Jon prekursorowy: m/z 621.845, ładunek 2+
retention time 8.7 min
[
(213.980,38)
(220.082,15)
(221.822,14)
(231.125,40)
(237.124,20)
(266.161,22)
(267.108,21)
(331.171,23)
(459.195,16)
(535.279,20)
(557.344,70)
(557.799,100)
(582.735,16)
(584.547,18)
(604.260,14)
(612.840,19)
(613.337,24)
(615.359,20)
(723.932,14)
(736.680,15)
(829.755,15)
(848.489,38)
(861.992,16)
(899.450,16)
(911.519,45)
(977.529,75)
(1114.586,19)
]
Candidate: KHEK[+72.0211]LSSSVR
Conf.: tentative
Peak labels:
ion	m/z
b2	266.161
int. HE	267.108
y5	535.279
y9++	557.799
prec-H2O++	612.840
prec-NH3++	613.337
y7	848.489
y8	977.529
y9	1114.586

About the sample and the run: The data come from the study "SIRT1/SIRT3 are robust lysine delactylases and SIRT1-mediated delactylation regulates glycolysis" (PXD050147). The sample comes from Homo sapiens. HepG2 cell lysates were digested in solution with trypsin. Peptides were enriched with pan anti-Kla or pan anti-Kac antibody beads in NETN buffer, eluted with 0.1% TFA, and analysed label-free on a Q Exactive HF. Experimental condition: strain: HepG2; material: cells; health: hepatoblastoma; genotype: SIRT1 knockout; extract: lysine lactylation peptide enrichment (pan anti-Kla). Protease used: trypsin. Run on Q Exactive HF, fragmented with HCD.